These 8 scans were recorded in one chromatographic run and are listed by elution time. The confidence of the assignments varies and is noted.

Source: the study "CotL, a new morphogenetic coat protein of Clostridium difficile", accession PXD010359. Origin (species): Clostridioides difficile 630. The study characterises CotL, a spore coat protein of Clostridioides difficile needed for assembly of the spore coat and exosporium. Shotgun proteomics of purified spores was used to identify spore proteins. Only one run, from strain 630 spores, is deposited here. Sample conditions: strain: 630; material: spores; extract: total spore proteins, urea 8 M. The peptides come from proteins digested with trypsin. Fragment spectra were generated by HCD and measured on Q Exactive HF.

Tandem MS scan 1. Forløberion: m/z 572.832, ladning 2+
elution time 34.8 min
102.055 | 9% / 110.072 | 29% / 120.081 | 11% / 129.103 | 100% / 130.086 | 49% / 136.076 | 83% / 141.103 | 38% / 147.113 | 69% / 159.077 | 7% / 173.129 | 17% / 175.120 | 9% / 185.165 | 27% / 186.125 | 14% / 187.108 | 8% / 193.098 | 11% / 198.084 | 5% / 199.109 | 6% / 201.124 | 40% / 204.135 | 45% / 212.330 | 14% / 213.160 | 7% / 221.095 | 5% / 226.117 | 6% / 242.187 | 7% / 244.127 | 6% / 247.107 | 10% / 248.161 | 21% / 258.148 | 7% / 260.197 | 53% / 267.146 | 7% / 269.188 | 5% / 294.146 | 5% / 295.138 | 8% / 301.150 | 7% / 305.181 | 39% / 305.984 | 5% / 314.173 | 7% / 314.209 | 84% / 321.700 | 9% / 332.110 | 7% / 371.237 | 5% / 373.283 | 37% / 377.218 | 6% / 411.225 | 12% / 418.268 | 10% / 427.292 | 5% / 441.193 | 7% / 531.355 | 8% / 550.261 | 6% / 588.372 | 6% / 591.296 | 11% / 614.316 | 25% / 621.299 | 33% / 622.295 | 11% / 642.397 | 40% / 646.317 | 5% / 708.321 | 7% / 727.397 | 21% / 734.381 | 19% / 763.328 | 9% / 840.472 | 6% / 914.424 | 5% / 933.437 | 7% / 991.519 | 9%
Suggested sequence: K[Carbamidomethyl]DDVVIITGK - low, 50% / KDD[Carbamidomethyl]VVIITGK - very low, 10% / [Carbamidomethyl]-KDDVVIITGK - very low, 10% / KD[Carbamidomethyl]DVVIITGK - very low, 5%
Positional isomers that this scan does not fully resolve.
What each peak is for the leading candidate:
102.055 | 9% = ? / 110.072 | 29% = ? / 120.081 | 11% = ? / 129.103 | 100% = y1-H2O / 130.086 | 49% = y1-NH3 / 136.076 | 83% = ? / 141.103 | 38% = ? / 147.113 | 69% = y1 / 159.077 | 7% = ? / 173.129 | 17% = ? / 175.120 | 9% = ? / 185.165 | 27% = ? / 186.125 | 14% = y2-H2O / 187.108 | 8% = y2-NH3 / 193.098 | 11% = ? / 198.084 | 5% = ? / 199.109 | 6% = ? / 201.124 | 40% = ? / 204.135 | 45% = y2 / 212.330 | 14% = ? / 213.160 | 7% = ? / 221.095 | 5% = ? / 226.117 | 6% = ? / 242.187 | 7% = ? / 244.127 | 6% = ? / 247.107 | 10% = ? / 248.161 | 21% = ? / 258.148 | 7% = ? / 260.197 | 53% = ? / 267.146 | 7% = ? / 269.188 | 5% = ? / 294.146 | 5% = ? / 295.138 | 8% = ? / 301.150 | 7% = b2 / 305.181 | 39% = y3 / 305.984 | 5% = ? / 314.173 | 7% = internal-DVV / 314.209 | 84% = ? / 321.700 | 9% = ? / 332.110 | 7% = ? / 371.237 | 5% = ? / 373.283 | 37% = ? / 377.218 | 6% = ? / 411.225 | 12% = ? / 418.268 | 10% = y4 / 427.292 | 5% = internal-VIIT / 441.193 | 7% = ? / 531.355 | 8% = y5 / 550.261 | 6% = ? / 588.372 | 6% = ? / 591.296 | 11% = ? / 614.316 | 25% = b5 / 621.299 | 33% = ? / 622.295 | 11% = ? / 642.397 | 40% = ? / 646.317 | 5% = ? / 708.321 | 7% = ? / 727.397 | 21% = b6 / 734.381 | 19% = ? / 763.328 | 9% = ? / 840.472 | 6% = b7 / 914.424 | 5% = ? / 933.437 | 7% = ? / 991.519 | 9% = ?

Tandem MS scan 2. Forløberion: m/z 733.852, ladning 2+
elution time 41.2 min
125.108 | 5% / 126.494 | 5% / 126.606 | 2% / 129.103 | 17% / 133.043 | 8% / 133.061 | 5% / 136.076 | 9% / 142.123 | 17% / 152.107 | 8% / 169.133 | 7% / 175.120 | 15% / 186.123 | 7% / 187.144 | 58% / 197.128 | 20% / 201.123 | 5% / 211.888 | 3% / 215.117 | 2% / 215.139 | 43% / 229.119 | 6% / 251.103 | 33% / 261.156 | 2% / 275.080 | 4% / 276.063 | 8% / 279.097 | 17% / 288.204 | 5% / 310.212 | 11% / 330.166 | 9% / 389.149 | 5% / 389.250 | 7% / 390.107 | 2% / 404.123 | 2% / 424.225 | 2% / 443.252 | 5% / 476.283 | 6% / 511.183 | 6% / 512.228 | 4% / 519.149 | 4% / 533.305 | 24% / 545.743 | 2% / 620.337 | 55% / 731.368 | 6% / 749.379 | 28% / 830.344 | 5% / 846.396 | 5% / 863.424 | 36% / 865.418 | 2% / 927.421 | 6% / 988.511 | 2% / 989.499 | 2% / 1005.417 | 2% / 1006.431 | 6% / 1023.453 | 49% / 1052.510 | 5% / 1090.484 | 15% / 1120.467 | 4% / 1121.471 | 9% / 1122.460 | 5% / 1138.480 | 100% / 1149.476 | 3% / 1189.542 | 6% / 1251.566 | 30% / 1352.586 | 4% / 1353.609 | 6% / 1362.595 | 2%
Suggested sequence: LTIDC[Carbamidomethyl]NESGSTLR with an M+1 precursor - high, 99%
What each peak is:
125.108 | 5% = ? / 126.494 | 5% = ? / 126.606 | 2% = ? / 129.103 | 17% = ? / 133.043 | 8% = imm. C(cam) / 133.061 | 5% = ? / 136.076 | 9% = ? / 142.123 | 17% = ? / 152.107 | 8% = ? / 169.133 | 7% = ? / 175.120 | 15% = y1 / 186.123 | 7% = ? / 187.144 | 58% = a2 / 197.128 | 20% = b2-H2O / 201.123 | 5% = internal-ID-CO / 211.888 | 3% = ? / 215.117 | 2% = ? / 215.139 | 43% = b2 / 229.119 | 6% = internal-ID / 251.103 | 33% = ? / 261.156 | 2% = ? / 275.080 | 4% = internal-C[Carbamidomethyl]N / 276.063 | 8% = internal-DC[Carbamidomethyl] / 279.097 | 17% = ? / 288.204 | 5% = y2 / 310.212 | 11% = b3-H2O / 330.166 | 9% = internal-TID / 389.149 | 5% = internal-IDC[Carbamidomethyl] / 389.250 | 7% = y3 / 390.107 | 2% = internal-DC[Carbamidomethyl]N / 404.123 | 2% = internal-C[Carbamidomethyl]NE / 424.225 | 2% = ? / 443.252 | 5% = b4 / 476.283 | 6% = y4 / 511.183 | 6% = ? / 512.228 | 4% = y9^2 / 519.149 | 4% = internal-DC[Carbamidomethyl]NE / 533.305 | 24% = y5 / 545.743 | 2% = ? / 620.337 | 55% = y6 / 731.368 | 6% = y7-H2O / 749.379 | 28% = y7 / 830.344 | 5% = ? / 846.396 | 5% = y8-NH3 / 863.424 | 36% = y8 / 865.418 | 2% = ? / 927.421 | 6% = ? / 988.511 | 2% = ? / 989.499 | 2% = ? / 1005.417 | 2% = ? / 1006.431 | 6% = y9-NH3 / 1023.453 | 49% = y9 / 1052.510 | 5% = ? / 1090.484 | 15% = ? / 1120.467 | 4% = y10-H2O / 1121.471 | 9% = y10-H2O 13C / 1122.460 | 5% = ? / 1138.480 | 100% = y10 / 1149.476 | 3% = ? / 1189.542 | 6% = ? / 1251.566 | 30% = y11 / 1352.586 | 4% = ? / 1353.609 | 6% = ? / 1362.595 | 2% = ?

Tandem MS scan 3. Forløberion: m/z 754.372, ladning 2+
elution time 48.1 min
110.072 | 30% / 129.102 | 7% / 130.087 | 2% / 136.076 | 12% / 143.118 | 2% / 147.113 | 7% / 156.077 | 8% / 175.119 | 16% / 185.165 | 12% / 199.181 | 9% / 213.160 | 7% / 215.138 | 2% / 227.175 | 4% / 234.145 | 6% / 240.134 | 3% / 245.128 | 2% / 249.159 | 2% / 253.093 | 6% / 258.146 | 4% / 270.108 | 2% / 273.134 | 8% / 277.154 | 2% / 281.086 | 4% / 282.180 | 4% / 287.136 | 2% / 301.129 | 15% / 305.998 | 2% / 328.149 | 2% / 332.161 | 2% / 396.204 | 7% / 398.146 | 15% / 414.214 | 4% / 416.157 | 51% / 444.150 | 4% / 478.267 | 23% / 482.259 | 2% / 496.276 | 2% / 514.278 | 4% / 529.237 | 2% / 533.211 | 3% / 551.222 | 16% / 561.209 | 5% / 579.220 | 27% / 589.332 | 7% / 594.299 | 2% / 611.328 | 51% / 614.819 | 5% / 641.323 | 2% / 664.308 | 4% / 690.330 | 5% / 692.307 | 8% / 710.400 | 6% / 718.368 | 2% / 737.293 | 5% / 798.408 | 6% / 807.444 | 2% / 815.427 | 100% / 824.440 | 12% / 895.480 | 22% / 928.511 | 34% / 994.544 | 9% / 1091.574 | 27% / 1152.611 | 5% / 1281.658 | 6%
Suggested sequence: YDHYIPETLAER with an M+1 precursor - fairly high, 90%
What each peak is:
110.072 | 30% = imm. H / 129.102 | 7% = ? / 130.087 | 2% = ? / 136.076 | 12% = imm. Y / 143.118 | 2% = ? / 147.113 | 7% = ? / 156.077 | 8% = ? / 175.119 | 16% = y1 / 185.165 | 12% = ? / 199.181 | 9% = ? / 213.160 | 7% = ? / 215.138 | 2% = internal-TL / 227.175 | 4% = ? / 234.145 | 6% = ? / 240.134 | 3% = ? / 245.128 | 2% = ? / 249.159 | 2% = internal-YI-CO / 253.093 | 6% = internal-DH / 258.146 | 4% = ? / 270.108 | 2% = ? / 273.134 | 8% = internal-HY-CO / 277.154 | 2% = internal-YI / 281.086 | 4% = ? / 282.180 | 4% = ? / 287.136 | 2% = y2-NH3 / 301.129 | 15% = internal-HY / 305.998 | 2% = ? / 328.149 | 2% = internal-PET / 332.161 | 2% = ? / 396.204 | 7% = ? / 398.146 | 15% = b3-H2O / 414.214 | 4% = internal-HYI / 416.157 | 51% = b3 / 444.150 | 4% = ? / 478.267 | 23% = ? / 482.259 | 2% = ? / 496.276 | 2% = ? / 514.278 | 4% = ? / 529.237 | 2% = internal-DHYI / 533.211 | 3% = ? / 551.222 | 16% = a4 / 561.209 | 5% = b4-H2O / 579.220 | 27% = b4 / 589.332 | 7% = y5 / 594.299 | 2% = ? / 611.328 | 51% = ? / 614.819 | 5% = y10^2 / 641.323 | 2% = ? / 664.308 | 4% = a5 / 690.330 | 5% = ? / 692.307 | 8% = b5 / 710.400 | 6% = ? / 718.368 | 2% = y6 / 737.293 | 5% = ? / 798.408 | 6% = y7-NH3 / 807.444 | 2% = ? / 815.427 | 100% = y7 / 824.440 | 12% = ? / 895.480 | 22% = ? / 928.511 | 34% = y8 / 994.544 | 9% = ? / 1091.574 | 27% = y9 / 1152.611 | 5% = ? / 1281.658 | 6% = ?

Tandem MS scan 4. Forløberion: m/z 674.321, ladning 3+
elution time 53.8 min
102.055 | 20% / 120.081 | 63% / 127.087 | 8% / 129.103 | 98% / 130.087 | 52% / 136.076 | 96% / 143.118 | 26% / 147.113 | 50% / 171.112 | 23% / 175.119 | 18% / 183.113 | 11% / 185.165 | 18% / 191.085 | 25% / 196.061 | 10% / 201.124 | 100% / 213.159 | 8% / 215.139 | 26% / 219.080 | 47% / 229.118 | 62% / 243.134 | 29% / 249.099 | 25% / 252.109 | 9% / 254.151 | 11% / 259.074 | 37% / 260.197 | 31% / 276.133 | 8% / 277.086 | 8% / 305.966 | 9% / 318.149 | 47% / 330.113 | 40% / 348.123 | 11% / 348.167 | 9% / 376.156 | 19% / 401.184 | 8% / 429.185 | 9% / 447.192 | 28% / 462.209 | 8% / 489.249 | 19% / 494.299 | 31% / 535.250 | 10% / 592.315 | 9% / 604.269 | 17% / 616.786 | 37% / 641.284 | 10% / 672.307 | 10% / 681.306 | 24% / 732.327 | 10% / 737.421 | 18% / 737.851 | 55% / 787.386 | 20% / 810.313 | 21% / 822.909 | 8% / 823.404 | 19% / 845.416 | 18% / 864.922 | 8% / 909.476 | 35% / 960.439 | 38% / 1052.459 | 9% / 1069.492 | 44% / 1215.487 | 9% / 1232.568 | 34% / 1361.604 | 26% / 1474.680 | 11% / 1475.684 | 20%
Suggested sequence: VEM[Oxidation]AVLEYC[Carbamidomethyl]GDKDAYLK with an M+1 precursor - high, 99%
What each peak is:
102.055 | 20% = imm. E / 120.081 | 63% = ? / 127.087 | 8% = ? / 129.103 | 98% = y1-H2O / 130.087 | 52% = y1-NH3 / 136.076 | 96% = imm. Y / 143.118 | 26% = internal-AV-CO / 147.113 | 50% = y1 / 171.112 | 23% = internal-AV / 175.119 | 18% = ? / 183.113 | 11% = ? / 185.165 | 18% = internal-VL-CO / 191.085 | 25% = internal-M[Oxidation]A-CO / 196.061 | 10% = ? / 201.124 | 100% = a2 / 213.159 | 8% = internal-VL / 215.139 | 26% = internal-LE-CO / 219.080 | 47% = internal-M[Oxidation]A / 229.118 | 62% = b2 / 243.134 | 29% = internal-LE / 249.099 | 25% = ? / 252.109 | 9% = ? / 254.151 | 11% = ? / 259.074 | 37% = internal-EM[Oxidation]-H2O / 260.197 | 31% = y2 / 276.133 | 8% = ? / 277.086 | 8% = internal-EM[Oxidation] / 305.966 | 9% = ? / 318.149 | 47% = internal-M[Oxidation]AV / 330.113 | 40% = internal-EM[Oxidation]A-H2O / 348.123 | 11% = internal-EM[Oxidation]A / 348.167 | 9% = ? / 376.156 | 19% = b3 / 401.184 | 8% = ? / 429.185 | 9% = b4-H2O / 447.192 | 28% = b4 / 462.209 | 8% = ? / 489.249 | 19% = ? / 494.299 | 31% = y4 / 535.250 | 10% = y9^2 / 592.315 | 9% = ? / 604.269 | 17% = ? / 616.786 | 37% = y10^2 / 641.284 | 10% = ? / 672.307 | 10% = y11-H2O^2 / 681.306 | 24% = y11^2 / 732.327 | 10% = ? / 737.421 | 18% = y6 / 737.851 | 55% = y12^2 / 787.386 | 20% = y13^2 / 810.313 | 21% = ? / 822.909 | 8% = y14^2 / 823.404 | 19% = y14^2 13C / 845.416 | 18% = ? / 864.922 | 8% = ? / 909.476 | 35% = y8 / 960.439 | 38% = ? / 1052.459 | 9% = y9-NH3 / 1069.492 | 44% = y9 / 1215.487 | 9% = ? / 1232.568 | 34% = y10 / 1361.604 | 26% = y11 / 1474.680 | 11% = y12 / 1475.684 | 20% = y12 13C

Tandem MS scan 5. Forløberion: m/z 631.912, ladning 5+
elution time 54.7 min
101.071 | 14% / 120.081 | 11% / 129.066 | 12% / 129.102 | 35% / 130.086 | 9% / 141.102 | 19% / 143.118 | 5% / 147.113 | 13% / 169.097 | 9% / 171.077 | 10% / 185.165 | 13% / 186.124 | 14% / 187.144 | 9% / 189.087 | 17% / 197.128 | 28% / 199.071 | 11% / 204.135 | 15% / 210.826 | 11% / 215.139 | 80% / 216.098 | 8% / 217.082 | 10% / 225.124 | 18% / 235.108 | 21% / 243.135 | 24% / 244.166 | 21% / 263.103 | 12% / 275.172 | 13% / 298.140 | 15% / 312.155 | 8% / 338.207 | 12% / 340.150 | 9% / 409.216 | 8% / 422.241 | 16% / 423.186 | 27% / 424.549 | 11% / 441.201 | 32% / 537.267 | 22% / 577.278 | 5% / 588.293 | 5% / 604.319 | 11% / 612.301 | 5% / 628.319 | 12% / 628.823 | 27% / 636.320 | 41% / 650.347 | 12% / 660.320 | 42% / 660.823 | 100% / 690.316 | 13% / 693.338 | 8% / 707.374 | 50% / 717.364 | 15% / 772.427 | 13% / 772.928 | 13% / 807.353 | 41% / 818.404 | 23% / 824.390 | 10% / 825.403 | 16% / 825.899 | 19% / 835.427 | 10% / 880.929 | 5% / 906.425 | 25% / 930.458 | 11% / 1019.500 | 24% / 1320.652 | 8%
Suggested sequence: VTESKFTDDISPVSVNDIRLVDEDMAMK with an M+1 precursor - very low, 25%
What each peak is:
101.071 | 14% = ? / 120.081 | 11% = imm. F / 129.066 | 12% = ? / 129.102 | 35% = y1-H2O / 130.086 | 9% = y1-NH3 / 141.102 | 19% = ? / 143.118 | 5% = ? / 147.113 | 13% = y1 / 169.097 | 9% = ? / 171.077 | 10% = ? / 185.165 | 13% = ? / 186.124 | 14% = ? / 187.144 | 9% = ? / 189.087 | 17% = ? / 197.128 | 28% = ? / 199.071 | 11% = ? / 204.135 | 15% = ? / 210.826 | 11% = ? / 215.139 | 80% = ? / 216.098 | 8% = ? / 217.082 | 10% = ? / 225.124 | 18% = ? / 235.108 | 21% = ? / 243.135 | 24% = ? / 244.166 | 21% = ? / 263.103 | 12% = ? / 275.172 | 13% = ? / 298.140 | 15% = ? / 312.155 | 8% = b3-H2O / 338.207 | 12% = ? / 340.150 | 9% = ? / 409.216 | 8% = ? / 422.241 | 16% = ? / 423.186 | 27% = ? / 424.549 | 11% = ? / 441.201 | 32% = ? / 537.267 | 22% = ? / 577.278 | 5% = ? / 588.293 | 5% = ? / 604.319 | 11% = ? / 612.301 | 5% = b11^2 / 628.319 | 12% = ? / 628.823 | 27% = ? / 636.320 | 41% = ? / 650.347 | 12% = ? / 660.320 | 42% = ? / 660.823 | 100% = b12^2 / 690.316 | 13% = ? / 693.338 | 8% = ? / 707.374 | 50% = ? / 717.364 | 15% = ? / 772.427 | 13% = ? / 772.928 | 13% = ? / 807.353 | 41% = ? / 818.404 | 23% = ? / 824.390 | 10% = ? / 825.403 | 16% = ? / 825.899 | 19% = ? / 835.427 | 10% = ? / 880.929 | 5% = ? / 906.425 | 25% = ? / 930.458 | 11% = ? / 1019.500 | 24% = ? / 1320.652 | 8% = b12

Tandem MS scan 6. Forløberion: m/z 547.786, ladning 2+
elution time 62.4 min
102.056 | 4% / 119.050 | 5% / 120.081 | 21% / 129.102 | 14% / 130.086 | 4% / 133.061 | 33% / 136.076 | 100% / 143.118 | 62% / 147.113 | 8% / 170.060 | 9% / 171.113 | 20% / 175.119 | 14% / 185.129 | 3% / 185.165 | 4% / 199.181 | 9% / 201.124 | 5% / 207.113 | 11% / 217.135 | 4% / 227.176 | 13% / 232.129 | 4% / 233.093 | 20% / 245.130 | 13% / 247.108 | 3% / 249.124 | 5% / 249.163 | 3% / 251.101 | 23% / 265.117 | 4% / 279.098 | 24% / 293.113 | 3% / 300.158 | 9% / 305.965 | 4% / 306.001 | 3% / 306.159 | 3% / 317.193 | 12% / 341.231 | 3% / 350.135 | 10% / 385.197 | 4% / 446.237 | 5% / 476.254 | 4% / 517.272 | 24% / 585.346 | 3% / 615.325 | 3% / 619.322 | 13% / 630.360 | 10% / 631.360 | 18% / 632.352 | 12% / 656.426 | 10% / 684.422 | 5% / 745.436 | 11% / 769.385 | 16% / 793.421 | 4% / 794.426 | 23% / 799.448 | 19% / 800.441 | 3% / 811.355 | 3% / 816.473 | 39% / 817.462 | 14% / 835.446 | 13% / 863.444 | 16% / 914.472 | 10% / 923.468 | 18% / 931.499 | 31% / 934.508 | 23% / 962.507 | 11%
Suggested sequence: YDALRPFVN - high, 99%
What each peak is:
102.056 | 4% = ? / 119.050 | 5% = ? / 120.081 | 21% = imm. F / 129.102 | 14% = ? / 130.086 | 4% = ? / 133.061 | 33% = y1 / 136.076 | 100% = imm. Y / 143.118 | 62% = ? / 147.113 | 8% = ? / 170.060 | 9% = ? / 171.113 | 20% = ? / 175.119 | 14% = ? / 185.129 | 3% = internal-AL / 185.165 | 4% = ? / 199.181 | 9% = ? / 201.124 | 5% = ? / 207.113 | 11% = ? / 217.135 | 4% = internal-PF-CO / 227.176 | 13% = ? / 232.129 | 4% = y2 / 233.093 | 20% = ? / 245.130 | 13% = internal-PF / 247.108 | 3% = ? / 249.124 | 5% = ? / 249.163 | 3% = ? / 251.101 | 23% = a2 / 265.117 | 4% = ? / 279.098 | 24% = b2 / 293.113 | 3% = ? / 300.158 | 9% = internal-DAL / 305.965 | 4% = ? / 306.001 | 3% = ? / 306.159 | 3% = ? / 317.193 | 12% = ? / 341.231 | 3% = internal-ALR / 350.135 | 10% = b3 / 385.197 | 4% = ? / 446.237 | 5% = ? / 476.254 | 4% = y4 / 517.272 | 24% = ? / 585.346 | 3% = ? / 615.325 | 3% = y5-NH3 / 619.322 | 13% = b5 / 630.360 | 10% = ? / 631.360 | 18% = ? / 632.352 | 12% = y5 / 656.426 | 10% = ? / 684.422 | 5% = ? / 745.436 | 11% = y6 / 769.385 | 16% = ? / 793.421 | 4% = ? / 794.426 | 23% = ? / 799.448 | 19% = y7-NH3 / 800.441 | 3% = ? / 811.355 | 3% = ? / 816.473 | 39% = y7 / 817.462 | 14% = ? / 835.446 | 13% = a7 / 863.444 | 16% = b7 / 914.472 | 10% = y8-NH3 / 923.468 | 18% = ? / 931.499 | 31% = y8 / 934.508 | 23% = ? / 962.507 | 11% = b8

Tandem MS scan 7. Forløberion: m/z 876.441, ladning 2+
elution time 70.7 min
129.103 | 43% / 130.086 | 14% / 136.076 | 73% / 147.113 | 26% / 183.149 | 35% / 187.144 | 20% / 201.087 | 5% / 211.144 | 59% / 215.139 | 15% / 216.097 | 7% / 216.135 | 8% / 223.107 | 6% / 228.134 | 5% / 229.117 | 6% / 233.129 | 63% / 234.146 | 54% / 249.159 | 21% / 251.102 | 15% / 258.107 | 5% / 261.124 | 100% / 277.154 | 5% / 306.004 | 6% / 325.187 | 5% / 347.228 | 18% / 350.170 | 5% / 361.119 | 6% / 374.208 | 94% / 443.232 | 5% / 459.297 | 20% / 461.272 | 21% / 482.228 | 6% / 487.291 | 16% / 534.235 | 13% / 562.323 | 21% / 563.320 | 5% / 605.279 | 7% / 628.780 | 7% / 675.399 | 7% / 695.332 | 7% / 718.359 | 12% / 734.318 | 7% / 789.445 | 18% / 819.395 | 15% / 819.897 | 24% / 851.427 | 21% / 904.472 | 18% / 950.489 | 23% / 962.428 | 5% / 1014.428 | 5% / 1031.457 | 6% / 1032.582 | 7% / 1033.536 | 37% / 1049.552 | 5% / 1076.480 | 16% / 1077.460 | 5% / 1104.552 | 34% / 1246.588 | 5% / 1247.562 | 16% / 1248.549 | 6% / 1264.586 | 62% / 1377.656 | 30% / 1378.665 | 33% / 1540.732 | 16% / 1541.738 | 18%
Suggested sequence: IPYIC[Carbamidomethyl]AEDNLTNISK with an M+1 precursor - high, 99%
What each peak is:
129.103 | 43% = y1-H2O / 130.086 | 14% = y1-NH3 / 136.076 | 73% = imm. Y / 147.113 | 26% = y1 / 183.149 | 35% = a2 / 187.144 | 20% = internal-LT-CO / 201.087 | 5% = internal-AE / 211.144 | 59% = b2 / 215.139 | 15% = internal-LT / 216.097 | 7% = internal-TN / 216.135 | 8% = y2-H2O / 223.107 | 6% = ? / 228.134 | 5% = internal-NL / 229.117 | 6% = ? / 233.129 | 63% = internal-PY-CO / 234.146 | 54% = y2 / 249.159 | 21% = internal-YI-CO / 251.102 | 15% = ? / 258.107 | 5% = ? / 261.124 | 100% = internal-PY / 277.154 | 5% = internal-YI / 306.004 | 6% = ? / 325.187 | 5% = ? / 347.228 | 18% = y3 / 350.170 | 5% = ? / 361.119 | 6% = internal-C[Carbamidomethyl]AE / 374.208 | 94% = b3 / 443.232 | 5% = ? / 459.297 | 20% = a4 / 461.272 | 21% = y4 / 482.228 | 6% = ? / 487.291 | 16% = b4 / 534.235 | 13% = internal-PYIC[Carbamidomethyl] / 562.323 | 21% = y5 / 563.320 | 5% = ? / 605.279 | 7% = internal-PYIC[Carbamidomethyl]A / 628.780 | 7% = ? / 675.399 | 7% = y6 / 695.332 | 7% = ? / 718.359 | 12% = b6 / 734.318 | 7% = internal-PYIC[Carbamidomethyl]AE / 789.445 | 18% = y7 / 819.395 | 15% = y14^2 / 819.897 | 24% = y14^2 13C / 851.427 | 21% = ? / 904.472 | 18% = y8 / 950.489 | 23% = ? / 962.428 | 5% = b8 / 1014.428 | 5% = ? / 1031.457 | 6% = ? / 1032.582 | 7% = ? / 1033.536 | 37% = ? / 1049.552 | 5% = ? / 1076.480 | 16% = b9 / 1077.460 | 5% = ? / 1104.552 | 34% = y10 / 1246.588 | 5% = ? / 1247.562 | 16% = y11-NH3 / 1248.549 | 6% = ? / 1264.586 | 62% = y11 / 1377.656 | 30% = y12 / 1378.665 | 33% = y12 13C / 1540.732 | 16% = y13 / 1541.738 | 18% = y13 13C

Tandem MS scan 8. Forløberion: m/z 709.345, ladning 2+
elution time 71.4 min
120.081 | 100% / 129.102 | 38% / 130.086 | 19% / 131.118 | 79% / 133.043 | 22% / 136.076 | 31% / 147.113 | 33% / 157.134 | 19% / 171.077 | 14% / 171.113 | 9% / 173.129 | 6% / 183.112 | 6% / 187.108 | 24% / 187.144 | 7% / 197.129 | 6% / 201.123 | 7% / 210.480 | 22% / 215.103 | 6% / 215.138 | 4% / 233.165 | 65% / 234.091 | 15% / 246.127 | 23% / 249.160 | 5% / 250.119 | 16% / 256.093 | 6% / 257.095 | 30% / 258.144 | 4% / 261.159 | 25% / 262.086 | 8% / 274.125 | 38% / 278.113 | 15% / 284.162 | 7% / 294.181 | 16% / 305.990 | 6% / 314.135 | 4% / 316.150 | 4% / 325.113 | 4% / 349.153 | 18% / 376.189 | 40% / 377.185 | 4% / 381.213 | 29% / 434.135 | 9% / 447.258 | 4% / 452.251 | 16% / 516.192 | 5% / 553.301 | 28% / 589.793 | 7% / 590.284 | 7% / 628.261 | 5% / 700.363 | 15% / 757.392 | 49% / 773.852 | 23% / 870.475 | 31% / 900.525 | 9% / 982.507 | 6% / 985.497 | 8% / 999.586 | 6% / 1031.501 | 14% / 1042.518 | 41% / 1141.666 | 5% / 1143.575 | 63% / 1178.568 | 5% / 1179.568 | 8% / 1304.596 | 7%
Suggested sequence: IC[Carbamidomethyl]TGDLGFTASFK with an M+1 precursor - high, 99%
What each peak is:
120.081 | 100% = imm. F / 129.102 | 38% = y1-H2O / 130.086 | 19% = y1-NH3 / 131.118 | 79% = ? / 133.043 | 22% = imm. C(cam) / 136.076 | 31% = ? / 147.113 | 33% = y1 / 157.134 | 19% = ? / 171.077 | 14% = ? / 171.113 | 9% = internal-LG / 173.129 | 6% = ? / 183.112 | 6% = ? / 187.108 | 24% = ? / 187.144 | 7% = ? / 197.129 | 6% = ? / 201.123 | 7% = ? / 210.480 | 22% = ? / 215.103 | 6% = ? / 215.138 | 4% = ? / 233.165 | 65% = ? / 234.091 | 15% = internal-C[Carbamidomethyl]T-CO / 246.127 | 23% = a2 / 249.160 | 5% = ? / 250.119 | 16% = ? / 256.093 | 6% = ? / 257.095 | 30% = ? / 258.144 | 4% = ? / 261.159 | 25% = ? / 262.086 | 8% = internal-C[Carbamidomethyl]T / 274.125 | 38% = b2 / 278.113 | 15% = ? / 284.162 | 7% = ? / 294.181 | 16% = y2 / 305.990 | 6% = ? / 314.135 | 4% = ? / 316.150 | 4% = ? / 325.113 | 4% = ? / 349.153 | 18% = ? / 376.189 | 40% = ? / 377.185 | 4% = internal-GFTA / 381.213 | 29% = y3 / 434.135 | 9% = internal-C[Carbamidomethyl]TGD / 447.258 | 4% = ? / 452.251 | 16% = y4 / 516.192 | 5% = ? / 553.301 | 28% = y5 / 589.793 | 7% = ? / 590.284 | 7% = ? / 628.261 | 5% = ? / 700.363 | 15% = y6 / 757.392 | 49% = y7 / 773.852 | 23% = ? / 870.475 | 31% = y8 / 900.525 | 9% = ? / 982.507 | 6% = ? / 985.497 | 8% = y9 / 999.586 | 6% = ? / 1031.501 | 14% = ? / 1042.518 | 41% = y10 / 1141.666 | 5% = ? / 1143.575 | 63% = y11 / 1178.568 | 5% = ? / 1179.568 | 8% = ? / 1304.596 | 7% = ?